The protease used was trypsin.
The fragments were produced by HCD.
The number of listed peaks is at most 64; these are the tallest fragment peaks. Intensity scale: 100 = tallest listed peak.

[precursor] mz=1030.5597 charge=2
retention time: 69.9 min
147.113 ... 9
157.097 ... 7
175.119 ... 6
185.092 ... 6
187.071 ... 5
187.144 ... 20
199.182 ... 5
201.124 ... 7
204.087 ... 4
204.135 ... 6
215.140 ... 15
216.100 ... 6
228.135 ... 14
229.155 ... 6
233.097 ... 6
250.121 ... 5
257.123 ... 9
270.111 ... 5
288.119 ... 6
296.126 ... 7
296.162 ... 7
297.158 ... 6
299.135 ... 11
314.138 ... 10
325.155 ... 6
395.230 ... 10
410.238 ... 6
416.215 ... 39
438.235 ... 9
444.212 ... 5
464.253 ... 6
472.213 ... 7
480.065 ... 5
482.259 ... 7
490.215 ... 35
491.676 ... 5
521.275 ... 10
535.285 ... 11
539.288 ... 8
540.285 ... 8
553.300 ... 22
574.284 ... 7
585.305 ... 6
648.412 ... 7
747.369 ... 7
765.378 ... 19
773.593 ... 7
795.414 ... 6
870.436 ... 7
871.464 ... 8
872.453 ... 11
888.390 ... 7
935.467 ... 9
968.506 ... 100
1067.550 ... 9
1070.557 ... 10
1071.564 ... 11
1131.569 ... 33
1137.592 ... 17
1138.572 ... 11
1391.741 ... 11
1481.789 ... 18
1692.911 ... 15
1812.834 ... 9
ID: TILNGGIFLYPPTVSAPN(+0.98)GK 85%; anything else 15%
PTMs: deamidation on N18 | Chemical formula: C96H150N22O28 | Error: +2.8 ppm | Backbone bonds with an ion: 8 of 19 | Neutral mass: 2059.105 Da | Order not fixed by the main ion series: T1-I2, L3-L9, P12-V14, S15-A16, P17-N18
Identified fragments:
147.113 y1
204.135 y2
416.215 y4
574.284 y6
871.464 y9
968.506 y10
1131.569 y11
215.140 b2
482.259 b5-NH3
539.288 b6-NH3
187.144 a2
228.135 int(GGI)
270.111 int(PN(+0.98)G)
296.162 int(PPT)
395.230 int(PPTV)
521.275 int(FLYP)
553.300 int(PPTVSA)